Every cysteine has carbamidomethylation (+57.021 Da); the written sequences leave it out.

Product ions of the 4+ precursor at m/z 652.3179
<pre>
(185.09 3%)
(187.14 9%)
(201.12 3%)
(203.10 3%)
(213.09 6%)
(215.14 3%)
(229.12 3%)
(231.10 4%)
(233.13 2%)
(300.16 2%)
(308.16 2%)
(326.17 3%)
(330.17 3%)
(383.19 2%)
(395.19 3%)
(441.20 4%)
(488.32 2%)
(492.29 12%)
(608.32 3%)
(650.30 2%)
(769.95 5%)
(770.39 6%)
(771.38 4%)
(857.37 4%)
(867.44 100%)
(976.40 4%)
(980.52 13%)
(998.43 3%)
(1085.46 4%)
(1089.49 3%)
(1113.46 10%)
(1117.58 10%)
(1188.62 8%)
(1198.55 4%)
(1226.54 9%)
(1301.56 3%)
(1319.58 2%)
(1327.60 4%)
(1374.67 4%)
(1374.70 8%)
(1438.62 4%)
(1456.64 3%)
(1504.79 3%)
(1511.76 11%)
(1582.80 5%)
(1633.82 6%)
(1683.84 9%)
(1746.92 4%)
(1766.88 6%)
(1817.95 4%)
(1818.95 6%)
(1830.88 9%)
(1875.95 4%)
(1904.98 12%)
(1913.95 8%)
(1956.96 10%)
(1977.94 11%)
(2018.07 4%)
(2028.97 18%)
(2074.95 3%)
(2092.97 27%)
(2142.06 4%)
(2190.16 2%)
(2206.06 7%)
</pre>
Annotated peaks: 867.44 (y_7), 2092.97 (y_17), 2028.97 (y_17-CH4SO), 980.52 (y_8), 492.29 (y_4), 1977.94 (y_16), 1511.76 (y_12), 1117.58 (y_9), 1683.84 (y_14), 187.14 (int(TI-CO)), 1830.88 (y_15), 1188.62 (y_10), 1374.70 (y_11), 1913.95 (y_16-CH4SO), 2206.06 (y_18), 1766.88 (y_15-CH4SO), 213.09 (int(ET-H2O)), 770.39 (y_6), 1582.80 (y_13), 2142.06 (y_18-CH4SO), 231.10 (int(ET)), 215.14 (int(TI)), 229.12 (int(VE)), 395.19 (int(AHW)), 201.12 (int(VE-CO)), 203.10 (int(ET-CO)), 2074.95 (y_17-H2O), 330.17 (int(VET)), 300.16 (b_3), 383.19 (b_4-H2O)
Best candidate: AVETIDFM[Oxidation]TAHWAHLPYDFLGR
Posterior probability: 99%
Matched intensity: 68%; Bonds covered: 15 of 21; Neutral mass: 2605.242 Da; Residues whose order the peaks leave open: A1-E3, Y17-D18, F19-R22

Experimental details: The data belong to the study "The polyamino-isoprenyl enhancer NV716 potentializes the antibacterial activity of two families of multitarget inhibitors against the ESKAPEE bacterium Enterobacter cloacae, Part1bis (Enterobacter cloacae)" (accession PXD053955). Organism: Enterobacter cloacae. Conditions of this sample: strain: ATCC 23355; material: cell lysate; extract: streptavidin enrichment of click-labelled proteins. enzyme=trypsin. Mass spectrometer: Q Exactive Plus. Note that fragments of known charge are reported as if singly charged.